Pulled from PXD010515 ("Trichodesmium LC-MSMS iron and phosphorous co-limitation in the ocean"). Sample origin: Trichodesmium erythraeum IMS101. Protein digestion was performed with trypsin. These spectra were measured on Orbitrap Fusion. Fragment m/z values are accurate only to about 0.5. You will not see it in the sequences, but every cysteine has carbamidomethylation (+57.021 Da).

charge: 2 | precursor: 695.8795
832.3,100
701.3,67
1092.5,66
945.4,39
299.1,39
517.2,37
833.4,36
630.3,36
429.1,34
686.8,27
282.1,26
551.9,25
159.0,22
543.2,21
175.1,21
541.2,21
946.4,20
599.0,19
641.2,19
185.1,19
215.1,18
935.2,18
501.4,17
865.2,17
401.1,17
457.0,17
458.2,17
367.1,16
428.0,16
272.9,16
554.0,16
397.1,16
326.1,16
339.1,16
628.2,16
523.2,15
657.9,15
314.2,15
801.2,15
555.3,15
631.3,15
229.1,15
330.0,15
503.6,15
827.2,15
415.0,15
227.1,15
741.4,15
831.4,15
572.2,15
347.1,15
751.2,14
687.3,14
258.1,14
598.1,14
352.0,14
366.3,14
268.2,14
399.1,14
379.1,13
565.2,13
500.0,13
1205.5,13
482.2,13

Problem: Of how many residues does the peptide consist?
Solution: The peptide is 13 residues long.

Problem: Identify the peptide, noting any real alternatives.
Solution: QGLFLMALGLGDR, probability 0.99

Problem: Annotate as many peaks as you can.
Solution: y1 (175.1), b3-NH3 (282.1), b3 (299.1), y3-NH3 (330.0), y3 (347.1), b4-NH3 (429.1), y5 (517.2), b5-H2O (541.2), y6 (630.3), y6 M+1 (631.3), parent-H2O++ (686.8), y7 (701.3), y8 (832.3), y8 M+1 (833.4), y9 (945.4), y9 M+1 (946.4), y10 (1092.5), y11 (1205.5)

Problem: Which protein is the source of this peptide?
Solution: Class I SAM-dependent methyltransferase (Tery_4813, Q10VG4), residues 324 to 336.

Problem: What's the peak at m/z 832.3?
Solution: Assignment for m/z 832.3: y8, i.e. the last 8 residues (MALGLGDR), charge 1+.

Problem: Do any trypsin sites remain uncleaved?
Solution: It has none.